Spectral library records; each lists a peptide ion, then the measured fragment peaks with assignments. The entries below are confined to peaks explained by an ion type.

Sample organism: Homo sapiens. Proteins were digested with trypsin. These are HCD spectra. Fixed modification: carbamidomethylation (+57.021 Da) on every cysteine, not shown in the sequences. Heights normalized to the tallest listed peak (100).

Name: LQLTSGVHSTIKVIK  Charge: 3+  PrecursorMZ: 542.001
110.07 6 immonium H
129.10 26 y1-18
130.09 6 y1-17
147.11 22 y1
187.15 2 internal LT-28
197.13 5 internal LT-18
214.16 7 a2
215.14 4 internal LT
225.13 30 b2-17
242.15 100 b2
260.20 22 y2
341.26 3 y3-18
355.24 6 b3
359.27 3 y3
463.30 5 y8^2
487.36 4 y4
584.86 5 y11^2
635.39 16 y12^2
691.93 29 y13^2
692.43 32 y13^2 iso1
747.45 6 y14-17^2
755.96 5 y14^2
788.54 22 y7
925.59 21 y8
Match probability: 99%

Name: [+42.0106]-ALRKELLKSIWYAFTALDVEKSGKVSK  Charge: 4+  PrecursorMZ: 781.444
120.08 20 immonium F
129.10 91 y1-18
130.09 7 y1-17
136.08 9 immonium Y
147.11 13 y1
159.09 20 immonium W
216.13 10 y2-18
234.15 38 y2
322.15 13 internal WY-28
333.21 17 y3
350.15 13 internal WY
372.22 7 internal SGKV
383.24 7 b3
387.20 8 internal SIW
421.19 11 internal WYA
433.78 8 b7^2
481.29 27 y9^2
497.82 100 b8^2
511.34 7 b4
515.30 7 b12^3
518.33 16 y5
532.34 7 b9-18^2
538.80 9 y10^2
541.34 38 b9^2
588.88 19 b10-18^2
595.35 12 y11^2
597.88 84 b10^2
605.36 43 y6
630.86 9 y12^2
640.38 18 b5
681.39 18 y13^2
682.41 9 b11-17^2
690.92 61 b11^2
715.44 9 y7-18
733.46 32 y7
753.08 8 y20^3
754.92 39 y14^2
772.45 48 b12^2
776.95 53 precursor-18^4
777.20 92 precursor-17^4
777.44 76 precursor-17^4 iso1
790.44 54 y15^2
807.97 41 b13^2
838.56 13 a7
844.48 8 y8-18
862.50 41 y8
862.97 9 y16-18^2
866.55 66 b7
871.97 75 y16^2
881.51 25 b14^2
923.03 12 b15-18^2
932.03 15 b15^2
958.54 14 b16-18^2
961.57 26 y9
963.89 8 b25^3
964.22 18 b25^3 iso1
965.01 82 y17^2
967.55 28 b16^2
994.64 21 b8
1021.55 14 y18^2
1022.05 21 y18^2 iso1
1056.06 9 y19-18^2
1065.07 47 y19^2
1076.60 42 y10
1081.61 37 b18^2
1129.12 7 y20^2
1129.62 13 y20^2 iso1
1131.14 10 b19^2
1189.68 23 y11
1194.75 9 b10
1195.66 12 b20^2
1260.72 16 y12
1361.77 15 y13
1508.83 7 y14
1509.83 7 y14 iso1
Match probability: 99%